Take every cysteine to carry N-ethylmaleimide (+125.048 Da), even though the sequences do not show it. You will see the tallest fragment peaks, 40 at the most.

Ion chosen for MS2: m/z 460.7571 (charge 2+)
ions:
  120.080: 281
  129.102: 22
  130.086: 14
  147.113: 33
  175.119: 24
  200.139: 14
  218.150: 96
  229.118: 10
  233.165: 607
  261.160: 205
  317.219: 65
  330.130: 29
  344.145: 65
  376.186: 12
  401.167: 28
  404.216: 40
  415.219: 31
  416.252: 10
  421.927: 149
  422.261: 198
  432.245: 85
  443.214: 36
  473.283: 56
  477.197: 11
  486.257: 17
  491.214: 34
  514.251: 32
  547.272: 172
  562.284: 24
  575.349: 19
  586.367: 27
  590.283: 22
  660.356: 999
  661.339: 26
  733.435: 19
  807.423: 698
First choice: IFLDDVAK
ID confidence: almost certain
Modifications: none
Monoisotopic mass: 919.5015 Da
Mass error: -2.0 ppm
Matched intensity: 85%
Cleavages seen: 7 of 7
Measured neutral mass: 919.500 Da
Residues the ladder does not order: none
Peak identities: imm(F) = 120.080 | y1-H2O = 129.102 | y1-NH3 = 130.086 | y1 = 147.113 | y2-H2O = 200.139 | y2 = 218.150 | internal LD = 229.118 | a2 = 233.165 | b2 = 261.160 | y3 = 317.219 | internal DDV = 330.130 | internal LDD = 344.145 | internal FLD = 376.186 | internal DDVA = 401.167 | y7++ = 404.216 | y4-NH3 = 415.219 | y4 = 432.245 | internal LDDV = 443.214 | internal FLDD = 491.214 | y5 = 547.272 | y6 = 660.356 | y7 = 807.423

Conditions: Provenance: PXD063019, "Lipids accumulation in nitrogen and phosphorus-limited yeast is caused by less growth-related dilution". Species listed for the study: Yarrowia lipolytica and Rhodotorula toruloides. Proteolytic enzyme: trypsin. How were the ions fragmented? By HCD.